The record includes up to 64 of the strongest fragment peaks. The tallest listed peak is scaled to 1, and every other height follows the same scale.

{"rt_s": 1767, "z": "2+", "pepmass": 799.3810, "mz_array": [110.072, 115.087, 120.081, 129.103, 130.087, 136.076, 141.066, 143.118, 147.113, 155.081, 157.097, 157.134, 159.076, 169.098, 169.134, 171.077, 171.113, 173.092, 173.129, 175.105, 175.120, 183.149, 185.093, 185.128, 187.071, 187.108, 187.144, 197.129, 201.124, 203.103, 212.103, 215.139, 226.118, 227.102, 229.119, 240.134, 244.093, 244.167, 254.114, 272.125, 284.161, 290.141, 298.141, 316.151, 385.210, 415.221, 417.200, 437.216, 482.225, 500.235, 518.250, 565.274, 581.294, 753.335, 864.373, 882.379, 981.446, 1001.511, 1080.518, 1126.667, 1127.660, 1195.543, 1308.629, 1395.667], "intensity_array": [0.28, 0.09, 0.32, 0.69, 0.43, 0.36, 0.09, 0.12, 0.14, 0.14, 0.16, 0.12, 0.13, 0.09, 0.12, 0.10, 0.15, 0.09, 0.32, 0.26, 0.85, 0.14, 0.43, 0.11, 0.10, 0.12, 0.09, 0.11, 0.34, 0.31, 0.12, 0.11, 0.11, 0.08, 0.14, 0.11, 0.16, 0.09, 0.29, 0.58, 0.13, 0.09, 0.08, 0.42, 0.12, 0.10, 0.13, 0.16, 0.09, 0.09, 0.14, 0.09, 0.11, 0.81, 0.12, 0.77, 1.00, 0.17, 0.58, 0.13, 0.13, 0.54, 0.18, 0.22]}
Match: TTSLDVVEGMQFDR (prob. 0.99)
Modified residues: none
Calculated mass: 1596.7454 Da
Intensity explained: 63%
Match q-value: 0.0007
Species: Nitrospira moscoviensis
Precursor neutral mass: 1596.747 Da
Annotated peaks:
* 981.446 = y8+
* 175.120 = y1+
* 753.335 = y6+
* 882.379 = y7+
* 272.125 = b3-H2O+
* 1080.518 = y9+
* 1195.543 = y10+
* 185.093 = b2-H2O+
* 316.151 = internal SLD
* 201.124 = internal SL
* 173.129 = internal SL-CO
* 120.081 = imm(F)
* 203.103 = b2+
* 175.105 = a2+
* 1395.667 = y12+
* 1308.629 = b12+
* 437.216 = y3+
* 518.250 = b5+
* 229.119 = internal LD
* 159.076 = internal EG-CO
* 417.200 = internal TSLD
* 864.373 = y7-H2O+
* 385.210 = b4-H2O+
* 415.221 = internal SLDV
* 187.071 = internal EG
* 500.235 = b5-H2O+
* 565.274 = y4+
* 482.225 = y8-H2O++
* 298.141 = internal SLD-H2O

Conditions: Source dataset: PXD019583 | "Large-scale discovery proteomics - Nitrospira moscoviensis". The sample was prepared from Nitrospira moscoviensis. The sample: strain: M-1; genome: NZ_CP011801.1; material: cells; medium: NOB mineral salts medium with nitrite; setting: membrane bioreactor, steady state; extract: membrane protein fraction (DDM solubilised). The proteins were cleaved with trypsin. MS used: Q Exactive.